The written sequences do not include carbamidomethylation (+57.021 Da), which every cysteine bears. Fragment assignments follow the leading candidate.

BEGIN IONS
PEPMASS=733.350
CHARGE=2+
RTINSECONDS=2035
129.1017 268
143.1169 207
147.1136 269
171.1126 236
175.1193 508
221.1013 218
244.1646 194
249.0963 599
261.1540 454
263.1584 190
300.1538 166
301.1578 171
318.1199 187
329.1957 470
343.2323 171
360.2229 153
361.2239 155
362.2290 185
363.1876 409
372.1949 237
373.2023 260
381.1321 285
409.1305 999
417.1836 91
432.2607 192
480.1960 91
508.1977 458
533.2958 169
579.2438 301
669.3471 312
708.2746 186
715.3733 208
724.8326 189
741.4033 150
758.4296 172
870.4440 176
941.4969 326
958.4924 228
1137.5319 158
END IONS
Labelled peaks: 175.12 is y1; 329.20 is y3; 758.43 is y7; 958.49 is y9; 249.10 is b2; 409.13 is b3; 508.20 is b4; 579.24 is b5; 708.27 is b6; 1137.53 is b10; 741.40 is y7-NH3; 870.44 is y8-NH3; 941.50 is y9-NH3; 221.10 is a2; 381.13 is a3; 724.83 is prec-NH3++; 143.12 is internal VA-CO; 171.11 is internal VA; 300.15 is internal VAE
Best candidate: (pyro)-QHCVAETATRPGR (0.99)
Intensity explained: 58%
Cleavages seen: 7 of 12
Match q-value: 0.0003
Residues whose order the peaks leave open: Q1-H2, T7-R10, P11-G12

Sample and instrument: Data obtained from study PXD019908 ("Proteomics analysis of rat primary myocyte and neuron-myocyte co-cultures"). The sample derives from Rattus norvegicus. Sample details: material: neonatal cardiomyocyte and sympathetic neuron co-culture cells; treatment: co-culture with sympathetic stellate neurons. Enzyme used for proteolysis: trypsin. The measurements were made on Q Exactive.